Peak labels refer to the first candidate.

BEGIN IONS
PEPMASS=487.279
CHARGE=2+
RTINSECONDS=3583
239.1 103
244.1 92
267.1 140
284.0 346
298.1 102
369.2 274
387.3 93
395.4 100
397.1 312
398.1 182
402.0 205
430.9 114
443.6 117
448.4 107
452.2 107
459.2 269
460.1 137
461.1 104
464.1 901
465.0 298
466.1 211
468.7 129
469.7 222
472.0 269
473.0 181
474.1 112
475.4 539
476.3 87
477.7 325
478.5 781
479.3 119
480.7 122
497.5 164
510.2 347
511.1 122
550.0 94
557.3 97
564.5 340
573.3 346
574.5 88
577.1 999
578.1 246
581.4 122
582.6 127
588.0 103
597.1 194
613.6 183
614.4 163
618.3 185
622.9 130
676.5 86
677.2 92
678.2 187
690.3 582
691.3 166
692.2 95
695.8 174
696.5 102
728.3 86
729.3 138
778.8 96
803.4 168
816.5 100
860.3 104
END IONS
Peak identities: y5 577.1, y4 464.1, precursor-H2O^2 478.5, y6 690.3, b5 510.2, b3 284.0, b4 397.1, y4 13C 465.0, y5 13C 578.1, y7^2 402.0, y7 803.4, y6 13C 691.3, b5 13C 511.1, y8 860.3, b7 728.3
Match: LGLLLDCAR
Probability: 0.99
Modified residues: none
Calculated monoisotopic mass: 972.5426 Da
Intensity explained: 42%
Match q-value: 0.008
Precursor neutral mass: 972.543 Da
Order not shown by the fragments: D6-C7, A8-R9

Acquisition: The protein sample was treated with trypsin for digestion. MS/MS fragmentation: CID. Expect fragment mass errors of up to 0.5 m/z.